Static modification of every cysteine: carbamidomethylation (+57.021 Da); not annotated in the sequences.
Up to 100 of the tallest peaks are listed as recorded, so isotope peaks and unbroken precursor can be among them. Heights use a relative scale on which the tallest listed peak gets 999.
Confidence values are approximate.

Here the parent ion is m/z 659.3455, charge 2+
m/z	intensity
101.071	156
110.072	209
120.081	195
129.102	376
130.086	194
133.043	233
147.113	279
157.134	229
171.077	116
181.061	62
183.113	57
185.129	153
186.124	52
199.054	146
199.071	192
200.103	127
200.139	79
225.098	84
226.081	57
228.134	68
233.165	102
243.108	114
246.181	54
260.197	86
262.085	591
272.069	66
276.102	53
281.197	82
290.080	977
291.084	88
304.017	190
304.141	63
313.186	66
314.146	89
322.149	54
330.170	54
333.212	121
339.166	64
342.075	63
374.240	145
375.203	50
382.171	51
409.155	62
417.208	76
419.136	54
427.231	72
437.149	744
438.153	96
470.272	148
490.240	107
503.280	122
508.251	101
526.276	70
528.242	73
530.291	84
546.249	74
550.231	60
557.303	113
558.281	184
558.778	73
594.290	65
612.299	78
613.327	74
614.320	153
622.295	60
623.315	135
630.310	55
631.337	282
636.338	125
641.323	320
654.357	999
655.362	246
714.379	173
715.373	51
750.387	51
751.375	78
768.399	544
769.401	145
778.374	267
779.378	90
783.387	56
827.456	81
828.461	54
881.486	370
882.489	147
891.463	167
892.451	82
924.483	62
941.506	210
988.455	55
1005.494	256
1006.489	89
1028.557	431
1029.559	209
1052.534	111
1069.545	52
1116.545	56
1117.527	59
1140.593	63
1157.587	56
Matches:
#1 IAQNLM[Oxidation]QENLK: 99%
PTMs: oxidation on M6
Formula: C55H96N16O19S
Calculated monoisotopic mass: 1316.6758 Da
Error: +0.5 ppm
Observed mass: 1316.676 Da
Stretches of unproven order: I1-A2
Interpreted peaks:
m/z 129.102: y1-H2O
m/z 631.337: y5
m/z 147.113: y1
m/z 778.374: y6
m/z 1005.494: y8
m/z 157.134: a2
m/z 941.506: y8-CH4SO
m/z 130.086: y1-NH3
m/z 558.281: y9-H2O²⁺
m/z 714.379: y6-CH4SO
m/z 891.463: y7
m/z 101.071: immonium Q
m/z 614.320: y5-NH3
m/z 185.129: b2
m/z 374.240: y3
m/z 503.280: y4
m/z 779.378: y6 iso1
m/z 1006.489: y8 iso1
m/z 314.146: internal-AQN
m/z 260.197: y2
m/z 827.456: y7-CH4SO
m/z 613.327: y5-H2O
m/z 558.778: y9-H2O²⁺ iso1
m/z 427.231: b4
m/z 313.186: b3
m/z 594.290: y10-NH3²⁺
m/z 1140.593: y10-CH4SO
m/z 1116.545: y9-NH3
m/z 828.461: y7-CH4SO iso1
Likely also present: CEFLNPSHSVK/2 at m/z 659.32, with y2 246.181, b2 290.080, y3 333.212, b3 437.149, y4 470.272, b4 550.231, y5 557.303, y6 654.357, y7 768.399, y8 881.486, y9 1028.557, y10 1157.587

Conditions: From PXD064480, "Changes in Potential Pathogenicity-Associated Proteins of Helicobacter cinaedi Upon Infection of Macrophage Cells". Sample species: Helicobacter cinaedi CCUG 18818 = ATCC BAA-847. The sample: strain: ATCC BAA-847. The proteins underwent trypsin digestion. Measured on Q Exactive HF.